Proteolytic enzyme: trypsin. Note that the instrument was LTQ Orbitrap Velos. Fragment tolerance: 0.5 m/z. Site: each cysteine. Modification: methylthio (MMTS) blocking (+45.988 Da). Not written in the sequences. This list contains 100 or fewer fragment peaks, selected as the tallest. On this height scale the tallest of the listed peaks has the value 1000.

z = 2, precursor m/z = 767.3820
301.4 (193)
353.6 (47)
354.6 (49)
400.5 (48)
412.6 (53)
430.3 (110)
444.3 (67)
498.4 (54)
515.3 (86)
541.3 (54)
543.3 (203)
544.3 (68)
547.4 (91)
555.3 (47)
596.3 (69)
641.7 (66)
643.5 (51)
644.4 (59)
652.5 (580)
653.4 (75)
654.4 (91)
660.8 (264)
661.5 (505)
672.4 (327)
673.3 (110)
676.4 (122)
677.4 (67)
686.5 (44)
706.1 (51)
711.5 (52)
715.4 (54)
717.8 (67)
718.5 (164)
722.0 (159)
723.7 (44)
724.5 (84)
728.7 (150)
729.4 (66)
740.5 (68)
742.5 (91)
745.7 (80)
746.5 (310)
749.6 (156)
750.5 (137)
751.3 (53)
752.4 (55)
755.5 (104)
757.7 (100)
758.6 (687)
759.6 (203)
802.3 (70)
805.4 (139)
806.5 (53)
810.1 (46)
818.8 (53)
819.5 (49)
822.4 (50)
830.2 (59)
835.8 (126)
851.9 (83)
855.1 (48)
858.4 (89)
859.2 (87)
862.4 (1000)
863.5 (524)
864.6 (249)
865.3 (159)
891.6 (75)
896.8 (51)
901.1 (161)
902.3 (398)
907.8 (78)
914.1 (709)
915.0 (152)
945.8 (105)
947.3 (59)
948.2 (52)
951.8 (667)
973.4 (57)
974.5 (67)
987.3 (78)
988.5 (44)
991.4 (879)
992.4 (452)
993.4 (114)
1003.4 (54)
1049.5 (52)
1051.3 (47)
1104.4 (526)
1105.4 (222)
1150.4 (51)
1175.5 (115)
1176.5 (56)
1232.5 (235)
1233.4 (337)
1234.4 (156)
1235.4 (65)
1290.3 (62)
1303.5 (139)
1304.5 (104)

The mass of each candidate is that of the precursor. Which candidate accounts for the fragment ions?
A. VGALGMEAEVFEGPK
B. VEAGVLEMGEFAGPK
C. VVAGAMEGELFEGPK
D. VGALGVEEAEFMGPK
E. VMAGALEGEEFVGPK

Selected: E, VMAGALEGEEFVGPK. Matching b and y ions: 11 for A, 7 for B, 8 for C, 6 for D and 21 for E.

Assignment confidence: 99%
What each peak is: {"y8+": 862.4, "y9+": 991.4, "prec-H2O++": 758.6, "y13++": 652.5, "y10+": 1104.4, "y8+ 13C": 863.5, "y9+ 13C": 992.4, "b12+": 1233.4, "b7+": 672.4, "y12+": 1232.5, "y10+ 13C": 1105.4, "b6+": 543.3, "y3+": 301.4, "b12+ 13C": 1234.4, "y7+": 805.4, "y13+": 1303.5, "y6+": 676.4, "y11+": 1175.5, "b7+ 13C": 673.3, "b5+": 430.3, "y13+ 13C": 1304.5, "y5+": 547.4, "b7-H2O+": 654.4, "b9+": 858.4, "a6+": 515.3, "b10+": 987.3, "b6+ 13C": 544.3, "y9-NH3+": 974.5, "y6+ 13C": 677.4, "b8+": 729.4, "y9-H2O+": 973.4, "y11+ 13C": 1176.5, "y7+ 13C": 806.5, "b10+ 13C": 988.5}